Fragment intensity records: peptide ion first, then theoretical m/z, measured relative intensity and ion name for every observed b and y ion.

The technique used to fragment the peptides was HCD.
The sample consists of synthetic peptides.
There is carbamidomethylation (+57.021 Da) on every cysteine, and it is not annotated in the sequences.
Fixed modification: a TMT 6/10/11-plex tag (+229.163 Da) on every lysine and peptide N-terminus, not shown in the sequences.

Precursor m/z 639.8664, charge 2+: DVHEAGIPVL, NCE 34
231.17 8 y2
328.22 36 y3
345.20 11 b1
391.21 19 b5(2+)
419.72 100 b6(2+)
444.27 9 b2
476.26 13 b7(2+)
524.78 4 b8(2+)
574.32 3 b9(2+)
581.32 11 b3
710.37 9 b4
781.40 8 b5
838.43 38 b6
951.51 18 b7